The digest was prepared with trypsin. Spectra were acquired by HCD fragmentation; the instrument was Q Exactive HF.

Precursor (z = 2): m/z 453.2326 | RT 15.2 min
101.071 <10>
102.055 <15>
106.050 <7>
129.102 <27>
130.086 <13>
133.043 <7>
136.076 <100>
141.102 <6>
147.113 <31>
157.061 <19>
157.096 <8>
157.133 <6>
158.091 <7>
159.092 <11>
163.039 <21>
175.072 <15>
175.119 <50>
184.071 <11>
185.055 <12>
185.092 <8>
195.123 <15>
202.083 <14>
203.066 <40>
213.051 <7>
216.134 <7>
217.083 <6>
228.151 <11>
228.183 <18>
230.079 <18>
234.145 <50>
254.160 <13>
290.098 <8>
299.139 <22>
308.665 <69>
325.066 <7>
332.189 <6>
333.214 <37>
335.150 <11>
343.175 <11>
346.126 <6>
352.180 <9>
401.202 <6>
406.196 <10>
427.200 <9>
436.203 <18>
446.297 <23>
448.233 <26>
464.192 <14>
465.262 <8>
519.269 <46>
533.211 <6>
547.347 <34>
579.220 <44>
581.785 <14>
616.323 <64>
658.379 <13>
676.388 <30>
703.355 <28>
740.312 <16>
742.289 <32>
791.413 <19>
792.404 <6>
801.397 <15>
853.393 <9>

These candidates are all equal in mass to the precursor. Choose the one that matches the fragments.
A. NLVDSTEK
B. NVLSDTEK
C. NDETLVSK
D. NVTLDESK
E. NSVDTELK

Best fit: C

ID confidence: very strong
Peaks accounted for:
147.113  y1
234.145  y2
333.214  y3
446.297  y4
547.347  y5
676.388  y6
791.413  y7
230.079  b2
129.102  y1-H2O
130.086  y1-NH3
216.134  y2-H2O
658.379  y6-H2O
213.051  b2-NH3
202.083  a2
346.126  internal DET
102.055  Imm-E